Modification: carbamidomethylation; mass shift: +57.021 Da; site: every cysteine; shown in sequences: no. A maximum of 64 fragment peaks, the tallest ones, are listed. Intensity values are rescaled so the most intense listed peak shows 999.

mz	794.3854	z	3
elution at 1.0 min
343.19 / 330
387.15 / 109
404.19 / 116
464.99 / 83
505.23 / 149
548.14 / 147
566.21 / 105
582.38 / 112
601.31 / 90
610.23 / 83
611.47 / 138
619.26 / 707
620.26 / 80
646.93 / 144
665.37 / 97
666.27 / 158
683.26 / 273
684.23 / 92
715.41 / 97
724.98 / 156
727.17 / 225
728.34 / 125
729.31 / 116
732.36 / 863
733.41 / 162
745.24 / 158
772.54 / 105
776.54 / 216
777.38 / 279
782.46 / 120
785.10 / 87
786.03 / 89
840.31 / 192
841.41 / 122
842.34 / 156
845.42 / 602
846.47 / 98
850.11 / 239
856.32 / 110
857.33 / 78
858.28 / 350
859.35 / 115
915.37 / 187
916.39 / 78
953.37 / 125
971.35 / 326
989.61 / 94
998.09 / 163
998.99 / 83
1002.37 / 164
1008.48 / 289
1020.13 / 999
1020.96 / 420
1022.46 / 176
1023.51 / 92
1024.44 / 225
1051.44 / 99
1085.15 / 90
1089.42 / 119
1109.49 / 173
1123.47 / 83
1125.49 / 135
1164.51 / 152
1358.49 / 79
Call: NTGNPQAPGTLIGASSDDDNLPVK, 90%
Monoisotopic mass: 2380.1506 Da
Explained peaks:
343.19 / 330 (y3)
387.15 / 109 (b4)
404.19 / 116 (?)
464.99 / 83 (?)
505.23 / 149 (?)
548.14 / 147 (?)
566.21 / 105 (?)
582.38 / 112 (?)
601.31 / 90 (?)
610.23 / 83 (?)
611.47 / 138 (b13^2+)
619.26 / 707 (?)
620.26 / 80 (?)
646.93 / 144 (b14^2+)
665.37 / 97 (?)
666.27 / 158 (b7-NH3 or y13^2+)
683.26 / 273 (b7)
684.23 / 92 (b7 isotope)
715.41 / 97 (?)
724.98 / 156 (b16-H2O^2+)
727.17 / 225 (?)
728.34 / 125 (?)
729.31 / 116 (?)
732.36 / 863 (?)
733.41 / 162 (?)
745.24 / 158 (?)
772.54 / 105 (?)
776.54 / 216 (?)
777.38 / 279 (?)
782.46 / 120 (b17-H2O^2+ or y7-H2O)
785.10 / 87 (?)
786.03 / 89 (?)
840.31 / 192 (?)
841.41 / 122 (?)
842.34 / 156 (?)
845.42 / 602 (?)
846.47 / 98 (?)
850.11 / 239 (y17^2+)
856.32 / 110 (?)
857.33 / 78 (?)
858.28 / 350 (?)
859.35 / 115 (?)
915.37 / 187 (y8)
916.39 / 78 (y8 isotope)
953.37 / 125 (?)
971.35 / 326 (?)
989.61 / 94 (?)
998.09 / 163 (y20^2+)
998.99 / 83 (?)
1002.37 / 164 (y9)
1008.48 / 289 (?)
1020.13 / 999 (b21^2+)
1020.96 / 420 (?)
1022.46 / 176 (?)
1023.51 / 92 (?)
1024.44 / 225 (?)
1051.44 / 99 (b11)
1085.15 / 90 (?)
1089.42 / 119 (y10)
1109.49 / 173 (?)
1123.47 / 83 (?)
1125.49 / 135 (?)
1164.51 / 152 (b12)
1358.49 / 79 (?)

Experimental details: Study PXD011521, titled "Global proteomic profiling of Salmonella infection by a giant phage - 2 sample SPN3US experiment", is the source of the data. The digesting enzyme was trypsin. Measurements were performed with LTQ Orbitrap Velos as the instrument. Low-resolution MS/MS; allow 0.5 m/z on fragment masses.